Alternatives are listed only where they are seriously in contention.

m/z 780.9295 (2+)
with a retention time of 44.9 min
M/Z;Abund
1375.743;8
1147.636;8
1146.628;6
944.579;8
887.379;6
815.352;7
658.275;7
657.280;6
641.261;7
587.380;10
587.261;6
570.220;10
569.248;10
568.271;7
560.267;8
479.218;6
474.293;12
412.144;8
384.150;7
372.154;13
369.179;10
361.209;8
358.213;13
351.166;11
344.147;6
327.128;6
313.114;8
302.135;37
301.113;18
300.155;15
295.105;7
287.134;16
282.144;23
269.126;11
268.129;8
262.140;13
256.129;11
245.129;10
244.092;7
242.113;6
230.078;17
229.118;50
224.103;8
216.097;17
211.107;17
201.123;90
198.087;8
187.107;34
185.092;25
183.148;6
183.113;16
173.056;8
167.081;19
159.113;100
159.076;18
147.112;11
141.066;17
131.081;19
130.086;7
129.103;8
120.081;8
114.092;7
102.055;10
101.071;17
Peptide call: SVDLDSPFILLVDK, 99%
PTMs: none
Calculated monoisotopic mass: 1559.8447 Da
Termini: one end was not made by the enzyme
Order taken from the database: S1-V2, D5-S6, P7-I9
Explained peaks: {"120.081": "imm F", "129.103": "y1-H2O", "130.086": "y1-NH3", "147.112": "y1", "159.113": "a2", "187.107": "b2", "262.140": "y2", "302.135": "b3", "344.147": "internal DLD", "358.213": "internal PFI", "361.209": "y3", "474.293": "y4", "587.380": "y5", "944.579": "y8", "1146.628": "y10", "1147.636": "y10+i"}

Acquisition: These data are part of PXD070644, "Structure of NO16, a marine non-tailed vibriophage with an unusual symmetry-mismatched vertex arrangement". The study covers Vibrio anguillarum and Elsinorevirus NO16. Conditions of this sample: material: SDS-PAGE gel band (60 kDa) of purified phage preparation; extract: in-gel trypsin digestion. Protein digestion was performed with trypsin. MS2 spectra: HCD, acquired on Orbitrap Exploris 240.